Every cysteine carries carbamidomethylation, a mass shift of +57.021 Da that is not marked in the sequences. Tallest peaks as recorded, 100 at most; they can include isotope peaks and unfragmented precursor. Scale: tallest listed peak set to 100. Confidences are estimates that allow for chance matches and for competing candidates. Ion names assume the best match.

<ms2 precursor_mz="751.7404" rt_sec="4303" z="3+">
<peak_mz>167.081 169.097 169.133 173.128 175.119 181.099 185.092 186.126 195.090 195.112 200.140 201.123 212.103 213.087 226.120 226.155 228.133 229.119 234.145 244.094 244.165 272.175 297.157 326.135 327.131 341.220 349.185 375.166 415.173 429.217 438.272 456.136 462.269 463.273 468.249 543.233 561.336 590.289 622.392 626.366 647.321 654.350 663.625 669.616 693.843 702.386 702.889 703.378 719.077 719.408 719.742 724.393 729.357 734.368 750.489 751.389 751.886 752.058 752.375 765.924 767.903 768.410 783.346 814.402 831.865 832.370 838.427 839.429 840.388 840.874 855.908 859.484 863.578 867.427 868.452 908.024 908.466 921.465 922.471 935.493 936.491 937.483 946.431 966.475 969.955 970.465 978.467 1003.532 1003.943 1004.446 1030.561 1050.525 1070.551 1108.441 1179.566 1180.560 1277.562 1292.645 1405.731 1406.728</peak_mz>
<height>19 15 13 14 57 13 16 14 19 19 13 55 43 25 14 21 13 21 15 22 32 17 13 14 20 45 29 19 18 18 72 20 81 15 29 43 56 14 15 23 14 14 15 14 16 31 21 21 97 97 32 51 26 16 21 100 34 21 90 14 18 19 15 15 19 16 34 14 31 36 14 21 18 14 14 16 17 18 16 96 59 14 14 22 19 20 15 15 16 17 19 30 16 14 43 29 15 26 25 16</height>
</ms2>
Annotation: y2 +PK 244.165; y3 +P 341.220; y4 +P 438.272; y6 +LA 622.392; y8 +IK 863.578; b2 +DI 229.119; b5 +IRQ 626.366; b10 1277.562; b15(2+) 908.466; y2-H2O 226.155; b9-H3PO4 1050.525; b10-H3PO4 1179.566; b10-H3PO4(2+) 590.289; b11-H3PO4 1292.645; b12-H3PO4 1405.731; b12-H3PO4(2+) 703.378; b15-H3PO4(2+) 859.484; a2 201.123; precursor-H3PO4(3+) 719.077; precursor-H3PO4(3+) 13C 719.408; precursor-H3PO4(3+) 13C2 719.742; b10-H3PO4 13C 1180.560; b12-H3PO4 13C 1406.728
Likeliest peptide: DIIRQPS[Phospho]EEEIIKLAPPPK - near certain, 99%
Elemental formula: C98H166N25O33P
Monoisotopic mass: 2252.1818 Da
Mass error: +7.8 ppm
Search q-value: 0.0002
Taxon: Mus musculus
Precursor neutral mass: 2252.199 Da

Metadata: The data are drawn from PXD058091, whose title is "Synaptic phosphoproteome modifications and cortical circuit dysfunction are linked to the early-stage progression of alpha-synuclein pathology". Sample organism: Mus musculus. Sample details: strain: C57; material: sensorimotor cortex homogenate; treatment: monomeric alpha-synuclein (control); time: 3 months post-injection; extract: phosphopeptide enrichment (PolyMAC). The enzyme used for digestion was trypsin. Precursors were fragmented using HCD; instrument: Orbitrap Fusion Lumos.